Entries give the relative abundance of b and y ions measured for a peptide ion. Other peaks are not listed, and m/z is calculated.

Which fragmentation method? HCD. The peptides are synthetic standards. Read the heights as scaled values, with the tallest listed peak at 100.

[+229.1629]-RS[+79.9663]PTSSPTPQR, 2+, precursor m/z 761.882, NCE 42
#1 175.12	90.0 y1
#2 303.18	2.0 y2
#3 386.27	70.0 b1
#4 400.23	46.0 y3
#5 501.28	4.0 y4
#6 553.27	9.0 b2
#7 598.33	32.0 y5
#8 685.36	17.0 y6
#9 772.39	17.0 y7
#10 873.44	4.0 y8
#11 970.50	100.0 y9
#12 1022.49	4.0 b7

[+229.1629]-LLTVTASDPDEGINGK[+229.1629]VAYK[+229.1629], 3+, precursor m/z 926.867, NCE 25
#1 768.96	16.7 y10++
#2 875.00	100.0 y12++
#3 1030.60	50.0 b8
#4 1062.07	8.3 y16++
#5 1162.13	8.3 y18++
#6 1218.67	8.3 y19++

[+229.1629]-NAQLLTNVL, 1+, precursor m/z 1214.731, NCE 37
#1 231.17	5.0 y2
#2 344.21	37.0 b1
#3 345.21	11.0 y3
#4 415.25	43.0 b2
#5 543.31	100.0 b3
#6 656.39	43.0 b4
#7 769.48	16.0 b5
#8 870.52	4.0 b6
#9 871.52	10.0 y8
#10 984.57	2.0 b7

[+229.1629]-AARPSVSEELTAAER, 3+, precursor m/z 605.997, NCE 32
#1 175.12	100.0 y1
#2 264.68	29.2 b3++
#3 301.21	4.6 b1
#4 304.16	4.6 y2
#5 313.20	3.1 b4++
#6 356.72	6.2 b5++
#7 375.20	9.2 y3
#8 406.25	4.6 b6++
#9 446.24	21.5 y4
#10 449.77	7.7 b7++
#11 514.29	38.5 b8++
#12 528.35	4.6 b3
#13 547.28	44.6 y5
#14 578.81	73.8 b9++
#15 635.35	44.6 b10++
#16 660.37	43.1 y6
#17 685.88	64.6 b11++
#18 721.40	78.5 b12++
#19 756.91	72.3 b13++
#20 758.39	9.2 y14++
#21 789.41	33.8 y7
#22 821.44	95.4 b14++
#23 918.45	16.9 y8
#24 1005.48	46.1 y9
#25 1104.55	10.8 y10
#26 1156.62	6.2 b9
#27 1288.64	16.9 y12

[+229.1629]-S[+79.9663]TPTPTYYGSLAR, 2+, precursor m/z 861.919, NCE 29
#1 175.12	39.0 y1
#2 246.16	7.0 y2
#3 359.24	4.0 y3
#4 397.17	65.0 b1
#5 446.27	4.0 y4
#6 498.22	16.0 b2
#7 503.29	14.0 y5
#8 514.26	6.0 y9++
#9 595.27	1.0 b3
#10 613.31	2.0 y11++
#11 663.84	2.0 y12++
#12 666.36	15.0 y6
#13 696.32	11.0 b4
#14 829.42	19.0 y7
#15 894.42	3.0 b6
#16 930.47	4.0 y8
#17 1027.52	49.0 y9
#18 1057.48	3.0 b7
#19 1128.57	7.0 y10
#20 1220.54	4.0 b8
#21 1225.62	100.0 y11
#22 1326.67	41.0 y12
#23 1548.72	3.0 b12

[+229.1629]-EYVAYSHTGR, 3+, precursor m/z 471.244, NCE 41
#1 175.12	39.0 y1
#2 232.14	13.0 y2
#3 235.63	13.0 y4++
#4 279.14	5.0 y5++
#5 333.19	31.0 y3
#6 359.21	69.0 b1
#7 360.67	2.0 y6++
#8 470.25	20.0 y4
#9 522.28	100.0 b2
#10 540.27	3.0 b7++
#11 557.28	30.0 y5
#12 621.34	60.0 b3
#13 692.38	40.0 b4
#14 720.34	14.0 y6
#15 791.38	10.0 y7
#16 855.45	4.0 b5

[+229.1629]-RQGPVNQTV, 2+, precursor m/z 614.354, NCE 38
#1 118.09	9.0 y1
#2 219.13	21.0 y2
#3 334.71	8.0 b4++
#4 347.19	3.0 y3
#5 384.24	16.0 b5++
#6 386.27	15.0 b1
#7 441.26	61.0 b6++
#8 461.24	3.0 y4
#9 505.29	100.0 b7++
#10 555.81	50.0 b8++
#11 571.35	9.0 b3
#12 657.36	2.0 y6
#13 668.40	3.0 b4
#14 714.38	2.0 y7
#15 767.47	17.0 b5
#16 881.52	26.0 b6
#17 1009.57	8.0 b7